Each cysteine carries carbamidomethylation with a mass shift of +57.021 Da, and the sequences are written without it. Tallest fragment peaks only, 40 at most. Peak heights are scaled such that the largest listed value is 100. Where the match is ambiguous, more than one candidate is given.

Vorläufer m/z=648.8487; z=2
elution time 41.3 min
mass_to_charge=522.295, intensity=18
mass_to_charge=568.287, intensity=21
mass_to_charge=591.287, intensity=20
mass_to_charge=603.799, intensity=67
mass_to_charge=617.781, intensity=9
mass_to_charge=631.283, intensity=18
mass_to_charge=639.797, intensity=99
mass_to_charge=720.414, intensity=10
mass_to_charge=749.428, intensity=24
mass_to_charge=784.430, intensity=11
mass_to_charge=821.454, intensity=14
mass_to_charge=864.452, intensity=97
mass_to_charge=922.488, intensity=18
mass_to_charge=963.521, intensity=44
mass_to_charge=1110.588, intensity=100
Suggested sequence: SVFVDNIDFLK (very high)
Monoisotopic mass: 1295.6762 Da
Share of listed intensity explained: 50%
Cleavages seen: 5 of 10
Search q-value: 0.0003
Observed mass: 1295.683 Da
Residues whose order the peaks leave open: S1-V2, N6-I7, D8-K11
Assignments:
1110.588 → y9
864.452 → y7
963.521 → y8
749.428 → y6
522.295 → y4

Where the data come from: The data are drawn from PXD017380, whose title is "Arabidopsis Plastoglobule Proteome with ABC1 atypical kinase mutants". Species: Arabidopsis thaliana. Recorded for this sample: strain: Col-0; time: 2.5 weeks growth; medium: soil, 16 hour photoperiod. Protease for the digest: trypsin. Which instrument? Q Exactive.